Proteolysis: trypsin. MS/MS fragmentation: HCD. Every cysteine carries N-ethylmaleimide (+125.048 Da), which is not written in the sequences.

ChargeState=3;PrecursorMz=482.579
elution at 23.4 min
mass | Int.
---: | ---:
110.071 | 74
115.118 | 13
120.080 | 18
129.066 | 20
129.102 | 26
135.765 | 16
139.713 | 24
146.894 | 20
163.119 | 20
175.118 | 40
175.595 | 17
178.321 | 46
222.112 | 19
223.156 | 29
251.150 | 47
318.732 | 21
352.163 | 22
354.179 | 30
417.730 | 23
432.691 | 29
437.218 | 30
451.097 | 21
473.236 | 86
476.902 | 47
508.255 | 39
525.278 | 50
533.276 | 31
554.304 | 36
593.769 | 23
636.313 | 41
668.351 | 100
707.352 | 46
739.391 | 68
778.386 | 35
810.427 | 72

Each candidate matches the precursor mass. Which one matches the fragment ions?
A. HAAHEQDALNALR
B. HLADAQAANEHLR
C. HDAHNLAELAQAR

Final answer: B, HLADAQAANEHLR. How many b and y ions match? 2 for A, 12 for B and 2 for C.

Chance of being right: 99%
Peak identities: imm H at 110.07; y(1) at 175.12; a(2) at 223.16; b(2) at 251.15; b(7)^2 at 354.18; b(4) at 437.22; precursor-NH3^3 at 476.90; b(5) at 508.26; y(4) at 554.30; b(6) at 636.31; y(5) at 668.35; b(7) at 707.35; y(6) at 739.39; b(8) at 778.39; y(7) at 810.43